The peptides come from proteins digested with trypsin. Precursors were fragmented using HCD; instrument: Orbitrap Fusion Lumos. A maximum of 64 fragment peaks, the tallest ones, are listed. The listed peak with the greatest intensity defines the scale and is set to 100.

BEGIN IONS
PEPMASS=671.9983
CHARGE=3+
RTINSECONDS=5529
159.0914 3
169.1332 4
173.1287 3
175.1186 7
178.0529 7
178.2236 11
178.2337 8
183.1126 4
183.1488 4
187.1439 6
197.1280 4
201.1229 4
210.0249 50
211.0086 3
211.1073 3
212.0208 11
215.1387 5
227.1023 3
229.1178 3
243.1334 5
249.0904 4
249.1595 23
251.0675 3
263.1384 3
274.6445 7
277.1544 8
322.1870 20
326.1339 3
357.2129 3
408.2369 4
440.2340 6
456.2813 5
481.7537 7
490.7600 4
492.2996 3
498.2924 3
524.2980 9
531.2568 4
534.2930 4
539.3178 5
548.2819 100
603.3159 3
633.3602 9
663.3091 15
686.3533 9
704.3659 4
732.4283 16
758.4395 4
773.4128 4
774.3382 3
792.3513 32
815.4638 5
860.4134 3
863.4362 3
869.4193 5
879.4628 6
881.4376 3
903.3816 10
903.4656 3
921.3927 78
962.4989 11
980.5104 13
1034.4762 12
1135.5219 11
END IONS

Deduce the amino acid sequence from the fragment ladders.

Given a precursor m/z of 671.9983 and a charge of 3+, the neutral mass equals 2012.973 Da.

y series, read from the C-terminus, beginning at water plus a proton (19.018):
y1 175.1186: +156.1008 = R
y2 322.1870: +147.0684 = F
y4 548.2819: +226.0949 = a gap that fits E + P (order open)
y5 663.3091: +115.0272 = D
y6 792.3513: +129.0422 = E
y7 921.3927: +129.0414 = E
y8 1034.4762: +113.0835 = L/I
y9 1135.5219: +101.0457 = T
Interval from the last y ion to the full peptide (MH+): 878.46 = an unresolved gap

The b ions, taken from the N-terminus, build up from a proton (1.007):
b2 277.1544: +276.1471 = a gap that fits L/I + Y (order open)
b4 534.2930: +257.1386 = a gap that fits E + K, or R + T (order open)
b5 633.3602: +99.0672 = V
b6 732.4283: +99.0681 = V
b7 879.4628: +147.0345 = M(+15.99)
b8 980.5104: +101.0476 = T

Result: <gap 276.1471><gap 257.1386>VVM[Oxidation]TLEED<gap 226.0949>FR, incomplete where a mass is shown. Each L may be isoleucine.

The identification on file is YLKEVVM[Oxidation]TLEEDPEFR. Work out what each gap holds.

276.1471 Da is YL, whose residues add up to 276.147.
257.1386 Da is KE, whose residues add up to 257.138.
226.0949 Da is PE, whose residues add up to 226.095.
The whole peptide comes to 2012.976 Da, against 2012.973 measured.

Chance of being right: 99%
Peak assignments:
y1 175.1186
internal-TL-CO 187.1439
internal-TL-H2O 197.1280
internal-EV-CO 201.1229
internal-EV-H2O 211.1073
internal-TL 215.1387
internal-PE 227.1023
internal-EV 229.1178
internal-LE 243.1334
internal-M[Oxidation]T 249.0904
a2 249.1595
y4++ 274.6445
b2 277.1544
y2 322.1870
internal-KEV 357.2129
b7++ 440.2340
internal-KEVV 456.2813
b8-H2O++ 481.7537
b8++ 490.7600
y4-NH3 531.2568
b4 534.2930
y4 548.2819
b5 633.3602
y5 663.3091
b6 732.4283
y6-H2O 774.3382
y6 792.3513
b7-CH4SO 815.4638
y14-H2O++ 860.4134
y14++ 869.4193
b7 879.4628
y7-H2O 903.3816
y7 921.3927
b8-H2O 962.4989
b8 980.5104
y8 1034.4762
y9 1135.5219